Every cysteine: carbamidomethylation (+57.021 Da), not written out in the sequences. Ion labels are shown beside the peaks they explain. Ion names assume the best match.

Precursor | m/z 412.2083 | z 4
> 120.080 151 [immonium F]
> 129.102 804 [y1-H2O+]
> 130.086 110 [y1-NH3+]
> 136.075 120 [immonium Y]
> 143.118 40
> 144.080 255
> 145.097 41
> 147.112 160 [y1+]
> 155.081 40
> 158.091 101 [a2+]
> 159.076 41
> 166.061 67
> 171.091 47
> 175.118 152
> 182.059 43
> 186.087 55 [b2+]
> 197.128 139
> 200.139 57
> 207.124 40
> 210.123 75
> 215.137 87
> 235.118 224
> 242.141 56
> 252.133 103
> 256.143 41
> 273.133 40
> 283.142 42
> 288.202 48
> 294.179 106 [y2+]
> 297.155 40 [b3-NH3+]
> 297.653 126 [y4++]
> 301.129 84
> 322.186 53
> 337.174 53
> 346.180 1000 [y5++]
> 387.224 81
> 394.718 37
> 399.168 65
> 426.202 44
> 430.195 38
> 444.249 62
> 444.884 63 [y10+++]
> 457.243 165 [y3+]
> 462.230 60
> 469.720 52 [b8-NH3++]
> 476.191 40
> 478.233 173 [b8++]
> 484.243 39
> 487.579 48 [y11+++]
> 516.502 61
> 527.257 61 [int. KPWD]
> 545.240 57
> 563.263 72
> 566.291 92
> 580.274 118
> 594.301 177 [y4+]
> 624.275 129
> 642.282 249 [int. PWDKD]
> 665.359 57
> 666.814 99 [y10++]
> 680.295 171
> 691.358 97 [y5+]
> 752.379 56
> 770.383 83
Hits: {"NAKPWDKDPHYFK": "99%"}
Modifications: none | Elemental formula: C78H108N20O20 | Error: -0.5 ppm | Protein match: COP9 signalosome complex subunit 5 (csn-5, P91001) | Position in protein: 42-54 | Organism: Caenorhabditis elegans | Precursor neutral mass: 1644.804 Da | Order taken from the database: N1-A2, P4-D8

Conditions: Taxonomy: Caenorhabditis elegans. Experimental condition: material: embryos; treatment: heat stress (26 °C); extract: GFP-Trap immunoprecipitation. The peptides result from digestion with trypsin. Which instrument and fragmentation? Orbitrap Exploris 480 and HCD.